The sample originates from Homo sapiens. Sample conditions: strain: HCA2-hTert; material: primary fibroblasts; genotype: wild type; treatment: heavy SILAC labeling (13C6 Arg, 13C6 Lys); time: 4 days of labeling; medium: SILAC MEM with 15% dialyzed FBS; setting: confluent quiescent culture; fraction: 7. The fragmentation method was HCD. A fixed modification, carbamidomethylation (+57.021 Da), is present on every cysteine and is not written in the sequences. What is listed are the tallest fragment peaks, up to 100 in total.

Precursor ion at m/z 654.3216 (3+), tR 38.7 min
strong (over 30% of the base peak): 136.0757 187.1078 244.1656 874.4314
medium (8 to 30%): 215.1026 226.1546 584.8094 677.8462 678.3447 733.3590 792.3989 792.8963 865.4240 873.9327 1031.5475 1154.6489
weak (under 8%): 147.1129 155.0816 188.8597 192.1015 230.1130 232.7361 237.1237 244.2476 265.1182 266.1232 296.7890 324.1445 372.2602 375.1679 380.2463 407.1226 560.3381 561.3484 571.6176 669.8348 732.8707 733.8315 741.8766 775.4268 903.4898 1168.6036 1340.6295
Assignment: DVYTQWHQQSQSTKPK [secure]
Modifications: none; Molecular formula: C86H129N25O28; Mass error: -0.5 ppm; Bond coverage: 12 of 15; Order not shown by the fragments: D1-V2, S10-Q11, S12-T13
Annotated peaks: 136.0757 immonium Y | 147.1129 y1 | 187.1078 a2 | 215.1026 b2 | 226.1546 y2-H2O | 230.1130 internal-TQ | 237.1237 internal-YT-CO | 244.1656 y2 | 265.1182 internal-YT | 266.1232 internal-HQ | 324.1445 internal-WH | 372.2602 y3 | 560.3381 y5 | 584.8094 y10++ | 677.8462 y11++ | 678.3447 y11++ M+1 | 732.8707 y12-H2O++ | 733.3590 y12-NH3++ | 741.8766 y12++ | 775.4268 y7 | 792.3989 y13++ | 792.8963 y13++ M+1 | 865.4240 y14-NH3++ | 873.9327 y14++ | 874.4314 y14++ M+1 | 903.4898 y8 | 1031.5475 y9 | 1168.6036 y10